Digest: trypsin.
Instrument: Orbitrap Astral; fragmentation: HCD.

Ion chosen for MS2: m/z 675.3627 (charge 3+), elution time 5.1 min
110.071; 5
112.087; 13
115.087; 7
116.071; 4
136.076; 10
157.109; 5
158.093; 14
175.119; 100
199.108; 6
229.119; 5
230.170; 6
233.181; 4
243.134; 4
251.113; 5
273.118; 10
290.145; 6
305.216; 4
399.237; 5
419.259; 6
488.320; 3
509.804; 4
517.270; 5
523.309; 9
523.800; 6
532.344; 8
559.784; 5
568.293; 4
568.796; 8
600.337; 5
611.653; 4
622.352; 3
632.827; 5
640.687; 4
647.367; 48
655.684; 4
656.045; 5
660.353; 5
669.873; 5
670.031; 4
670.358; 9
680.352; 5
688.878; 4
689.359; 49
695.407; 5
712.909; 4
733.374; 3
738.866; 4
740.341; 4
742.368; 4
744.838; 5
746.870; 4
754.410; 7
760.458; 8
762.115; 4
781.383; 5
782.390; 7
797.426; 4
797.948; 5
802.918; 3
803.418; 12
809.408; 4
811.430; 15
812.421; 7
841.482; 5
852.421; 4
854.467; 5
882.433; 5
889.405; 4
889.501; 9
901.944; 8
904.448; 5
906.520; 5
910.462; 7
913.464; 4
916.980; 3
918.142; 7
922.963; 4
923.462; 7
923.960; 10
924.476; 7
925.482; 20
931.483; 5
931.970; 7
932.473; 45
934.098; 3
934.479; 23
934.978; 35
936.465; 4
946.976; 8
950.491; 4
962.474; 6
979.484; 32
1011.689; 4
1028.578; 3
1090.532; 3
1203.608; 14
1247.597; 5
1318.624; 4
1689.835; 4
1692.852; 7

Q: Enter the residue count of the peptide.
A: A total of 14 residues.

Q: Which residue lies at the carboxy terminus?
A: Arginine, i.e. R.

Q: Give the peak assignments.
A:
* 175.12 = y1
* 689.36 = y11 2+
* 647.37 = b3
* 979.48 = y8
* 925.48 = b13 2+
* 811.43 = b11 2+
* 158.09 = y1-NH3
* 112.09 = imm. R-NH3
* 803.42 = y13 2+
* 136.08 = imm. Y
* 273.12 = y2-NH3
* 889.50 = b5
* 523.31 = b6 2+
* 532.34 = b2
* 760.46 = b4
* 754.41 = b10 2+
* 419.26 = b1
* 290.15 = y2
* 962.47 = y8-NH3
* 199.11 = internal PT
* 781.38 = y6
* 399.24 = internal IER
* 157.11 = y1-H2O
* 632.83 = y10 2+
* 882.43 = y7
* 229.12 = internal LD
* 680.35 = y11-H2O 2+
* 517.27 = y4
* 1247.60 = y10-NH3
* 559.78 = y9-NH3 2+
* 305.22 = tag ion
* 243.13 = internal IE
* 746.87 = y12 2+
* 568.29 = y9 2+
* 1028.58 = b6-NH3
* 622.35 = b8 2+
* 916.98 = b13-NH3 2+
* 802.92 = b11-NH3 2+

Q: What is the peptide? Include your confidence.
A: [+304.2071]-NLDIERPTYTNLN[+0.9840]R - very strong, 99%

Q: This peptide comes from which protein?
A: Tubulin alpha-1A chain (TUBA1A, Q71U36), residues 216 to 229; the same sequence is also encoded elsewhere (other genes: 7).